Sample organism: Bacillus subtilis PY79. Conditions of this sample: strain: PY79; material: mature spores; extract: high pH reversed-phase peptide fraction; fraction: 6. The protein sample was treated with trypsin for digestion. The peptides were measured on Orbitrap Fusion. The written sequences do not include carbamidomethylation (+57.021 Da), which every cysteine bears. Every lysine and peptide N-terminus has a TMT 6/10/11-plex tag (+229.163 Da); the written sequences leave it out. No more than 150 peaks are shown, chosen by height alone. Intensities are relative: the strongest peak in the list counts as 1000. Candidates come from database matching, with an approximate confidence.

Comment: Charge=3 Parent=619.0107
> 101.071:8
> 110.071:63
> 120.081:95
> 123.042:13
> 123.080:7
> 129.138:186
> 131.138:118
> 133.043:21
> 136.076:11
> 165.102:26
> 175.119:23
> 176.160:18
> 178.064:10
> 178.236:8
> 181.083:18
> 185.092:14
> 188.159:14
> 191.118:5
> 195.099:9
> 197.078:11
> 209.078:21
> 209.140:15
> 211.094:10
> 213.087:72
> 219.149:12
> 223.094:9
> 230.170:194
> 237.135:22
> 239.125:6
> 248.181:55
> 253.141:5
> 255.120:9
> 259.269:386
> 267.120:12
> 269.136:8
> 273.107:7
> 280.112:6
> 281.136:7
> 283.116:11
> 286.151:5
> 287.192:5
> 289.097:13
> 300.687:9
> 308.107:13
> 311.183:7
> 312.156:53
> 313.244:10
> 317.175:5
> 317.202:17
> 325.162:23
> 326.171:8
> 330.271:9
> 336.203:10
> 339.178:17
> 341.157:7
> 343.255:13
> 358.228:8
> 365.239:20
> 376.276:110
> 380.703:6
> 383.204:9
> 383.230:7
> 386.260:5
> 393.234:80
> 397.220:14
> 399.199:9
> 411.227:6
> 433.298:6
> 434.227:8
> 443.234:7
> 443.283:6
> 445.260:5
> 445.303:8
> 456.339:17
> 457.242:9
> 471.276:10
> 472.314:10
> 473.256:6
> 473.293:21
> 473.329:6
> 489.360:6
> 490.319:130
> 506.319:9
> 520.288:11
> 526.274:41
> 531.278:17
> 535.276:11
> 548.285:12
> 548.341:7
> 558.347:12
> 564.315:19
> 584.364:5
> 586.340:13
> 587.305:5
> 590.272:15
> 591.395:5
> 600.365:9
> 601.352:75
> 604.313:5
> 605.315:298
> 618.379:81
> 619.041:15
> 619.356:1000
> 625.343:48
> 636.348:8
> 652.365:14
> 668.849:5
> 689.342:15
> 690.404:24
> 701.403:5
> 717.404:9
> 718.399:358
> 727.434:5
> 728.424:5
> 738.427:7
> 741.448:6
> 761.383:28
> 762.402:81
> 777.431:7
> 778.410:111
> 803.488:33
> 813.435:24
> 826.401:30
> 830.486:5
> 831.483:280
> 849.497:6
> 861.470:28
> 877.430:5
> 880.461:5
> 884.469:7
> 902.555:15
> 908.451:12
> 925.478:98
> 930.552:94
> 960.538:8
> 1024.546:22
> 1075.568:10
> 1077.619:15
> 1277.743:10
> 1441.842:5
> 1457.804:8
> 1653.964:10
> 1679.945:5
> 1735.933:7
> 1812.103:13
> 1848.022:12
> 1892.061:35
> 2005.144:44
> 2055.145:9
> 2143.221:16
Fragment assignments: 101.071 is Imm-Q; 120.081 is Imm-F; 129.138 is reporter; 131.138 is reporter; 133.043 is Imm-C(cam); 136.076 is Imm-Y; 185.092 is int PD-CO; 213.087 is int PD; 230.170 is intact tag; 280.112 is int FC-CO; 289.097 is int CQ; 308.107 is int FC; 326.171 is int PDI; 365.239 is a1; 376.276 is y1; 393.234 is b1; 473.293 is y2-NH3; 490.319 is y2; 587.305 is b3-H2O; 600.365 is y3-H2O; 601.352 is y3-NH3; 605.315 is b3; 690.404 is a4; 718.399 is b4; 761.383 is y4-NH3; 778.410 is y4; 803.488 is a5; 831.483 is b5; 902.555 is a6; 908.451 is y5-NH3; 925.478 is y5; 930.552 is b6; 1024.546 is y6; 1077.619 is b7
Possible peptides:
1) YPDIIVFCQNK (confidence 99%)
Chemical formula: C80[13C]8H137N17[15N]2O22S
Matched intensity: 47%
Source protein: Uncharacterized FAD-linked oxidoreductase YgaK (ygaK, Q796Y5)
Residues: 32-42
Organism: Bacillus subtilis
Residues whose order the peaks leave open: P2-D3, C8-Q9